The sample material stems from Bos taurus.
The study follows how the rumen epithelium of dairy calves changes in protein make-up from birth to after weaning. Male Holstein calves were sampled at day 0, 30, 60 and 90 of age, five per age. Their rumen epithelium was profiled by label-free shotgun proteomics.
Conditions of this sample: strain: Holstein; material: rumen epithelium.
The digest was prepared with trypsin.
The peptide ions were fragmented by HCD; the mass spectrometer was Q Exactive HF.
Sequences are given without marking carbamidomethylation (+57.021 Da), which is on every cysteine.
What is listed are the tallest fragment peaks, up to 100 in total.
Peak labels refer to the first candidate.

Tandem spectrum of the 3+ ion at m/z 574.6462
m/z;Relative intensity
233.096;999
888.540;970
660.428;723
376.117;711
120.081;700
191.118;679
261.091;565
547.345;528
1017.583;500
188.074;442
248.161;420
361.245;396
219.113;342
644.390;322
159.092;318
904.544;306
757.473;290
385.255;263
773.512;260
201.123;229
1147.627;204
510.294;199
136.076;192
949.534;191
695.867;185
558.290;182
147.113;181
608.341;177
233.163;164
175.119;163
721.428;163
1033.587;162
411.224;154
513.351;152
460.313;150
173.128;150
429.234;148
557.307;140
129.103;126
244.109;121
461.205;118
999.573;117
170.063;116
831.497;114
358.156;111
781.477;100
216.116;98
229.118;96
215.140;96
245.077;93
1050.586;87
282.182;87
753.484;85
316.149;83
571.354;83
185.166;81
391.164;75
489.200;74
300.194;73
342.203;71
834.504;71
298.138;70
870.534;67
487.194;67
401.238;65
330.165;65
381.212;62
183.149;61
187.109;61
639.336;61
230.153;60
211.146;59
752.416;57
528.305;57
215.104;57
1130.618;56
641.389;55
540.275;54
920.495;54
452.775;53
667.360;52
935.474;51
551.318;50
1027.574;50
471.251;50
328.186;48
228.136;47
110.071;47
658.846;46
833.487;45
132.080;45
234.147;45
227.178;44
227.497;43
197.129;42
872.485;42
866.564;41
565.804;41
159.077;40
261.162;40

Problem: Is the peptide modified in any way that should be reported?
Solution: Modifications to report: none.

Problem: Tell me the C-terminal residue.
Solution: Arginine [R].

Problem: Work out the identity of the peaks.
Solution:
| m/z | ion |
|---|---|
| 175.119 | y1 +R |
| 385.255 | y3 +PI |
| 513.351 | y4 +K |
| 644.390 | y5 +M |
| 757.473 | y6 +I |
| 904.544 | y7 +F |
| 452.775 | y7^2 |
| 1033.587 | y8 +E |
| 1147.627 | y9 +N |
| 667.360 | y10^2 +W |
| 695.867 | y11^2 +G |
| 752.416 | y12^2 +I |
| 219.113 | b2 +AF |
| 565.804 | y9-NH3^2 |
| 658.846 | y10-NH3^2 |
| 191.118 | a2 |
| 391.164 | internal NEF |
| 487.194 | internal GWNE |
| 120.081 | imm F |
| 159.092 | imm W |

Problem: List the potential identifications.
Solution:
1) AFIGWNEFIMKPIR | firm, 99%
Further peaks fit a co-eluting peptide: MEDILSVLTK/2 at m/z 574.82, with y1 147.113, y2 248.161, b2 261.091, y3 361.245, b3 376.117, y4 460.313, b4 489.200, y5 547.345, y6 660.428, y7 773.512, y8 888.540, y9 1017.583